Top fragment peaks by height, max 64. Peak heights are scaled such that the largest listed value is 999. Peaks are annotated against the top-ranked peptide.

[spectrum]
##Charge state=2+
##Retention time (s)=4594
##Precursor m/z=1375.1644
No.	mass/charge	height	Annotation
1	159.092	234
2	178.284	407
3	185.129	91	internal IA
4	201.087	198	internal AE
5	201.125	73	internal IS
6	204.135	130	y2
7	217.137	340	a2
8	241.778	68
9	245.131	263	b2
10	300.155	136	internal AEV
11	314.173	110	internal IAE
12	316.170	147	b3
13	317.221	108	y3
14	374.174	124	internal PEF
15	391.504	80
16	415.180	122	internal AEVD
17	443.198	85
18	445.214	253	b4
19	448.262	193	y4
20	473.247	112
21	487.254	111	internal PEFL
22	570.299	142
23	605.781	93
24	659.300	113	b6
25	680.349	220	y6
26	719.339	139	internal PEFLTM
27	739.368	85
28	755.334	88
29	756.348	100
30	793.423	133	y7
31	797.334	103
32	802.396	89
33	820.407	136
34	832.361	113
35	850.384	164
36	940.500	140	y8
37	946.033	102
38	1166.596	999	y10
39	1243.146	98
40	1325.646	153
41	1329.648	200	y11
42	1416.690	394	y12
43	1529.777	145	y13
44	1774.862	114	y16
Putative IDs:
* MIAEVDTTNSGTISYPEFLTMMLGK 99%
PTMs: none
Chemical formula: C120H193N27O40S3
Theoretical neutral mass: 2748.3060 Da
Mass error: +3.0 ppm
Intensity explained: 67%
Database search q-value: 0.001
Neutral mass: 2748.314 Da
Order not shown by the fragments: M1-I2, V5-D6, T7-N9, S10-T12, P16-E17, T20-M21, G24-K25

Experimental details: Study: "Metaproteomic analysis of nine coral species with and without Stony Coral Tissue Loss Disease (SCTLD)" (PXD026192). The sample: organism: Diploria labyrinthiformis; material: coral nubbin (tissue with skeleton). Protease: trypsin. Acquisition was done on Orbitrap Fusion Lumos.